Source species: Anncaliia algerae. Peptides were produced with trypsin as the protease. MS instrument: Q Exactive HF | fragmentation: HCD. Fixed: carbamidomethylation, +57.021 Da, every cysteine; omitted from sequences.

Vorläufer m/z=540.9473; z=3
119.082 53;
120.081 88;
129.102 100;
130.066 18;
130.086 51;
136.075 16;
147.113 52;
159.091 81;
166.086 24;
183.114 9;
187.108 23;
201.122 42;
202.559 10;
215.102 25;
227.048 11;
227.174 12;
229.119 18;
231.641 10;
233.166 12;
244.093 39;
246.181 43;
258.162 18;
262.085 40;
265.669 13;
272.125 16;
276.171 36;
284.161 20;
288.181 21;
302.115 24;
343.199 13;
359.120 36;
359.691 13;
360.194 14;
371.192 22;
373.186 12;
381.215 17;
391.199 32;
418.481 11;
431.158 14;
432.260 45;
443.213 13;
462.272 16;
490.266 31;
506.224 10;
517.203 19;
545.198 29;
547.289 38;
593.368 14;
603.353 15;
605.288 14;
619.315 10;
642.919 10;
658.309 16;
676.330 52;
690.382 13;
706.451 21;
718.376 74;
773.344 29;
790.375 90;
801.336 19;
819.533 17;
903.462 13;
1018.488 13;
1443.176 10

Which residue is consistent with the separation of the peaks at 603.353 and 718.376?
For a gap of 115.023, the match is aspartate (D), with residue mass 115.027.

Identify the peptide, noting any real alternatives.
FKDVLDINEDWVK [confident, 99%]

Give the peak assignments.
y_1-H2O+ 129.102
y_6+ 790.375
imm. F 120.081
imm. W 159.091
b_6+ 718.376
y_5+ 676.330
y_1+ 147.113
y_1-NH3+ 130.086
y_3+ 432.260
y_2+ 246.181
int(LD-CO) 201.122
int(NE) 244.093
y_4+ 547.289
b_2+ 276.171
int(NED) 359.120
b_3+ 391.199
b_4+ 490.266
y_6-NH3+ 773.344
int(NEDW) 545.198
int(DV) 215.102
int(DW) 302.115
int(DV-CO) 187.108
int(LD) 229.119
b_2-H2O+ 258.162
a_4+ 462.272
b_5+ 603.353
int(EDW) 431.158
a_6+ 690.382
int(KDV) 343.199
y_7+ 903.462
y_8+ 1018.488
b_6++ 359.691
int(DVLD) 443.213
b_3-H2O+ 373.186

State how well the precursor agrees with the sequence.
The m/z should be 540.9471 in theory, so the error is +0.3 ppm.

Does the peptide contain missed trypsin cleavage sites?
1, after K2.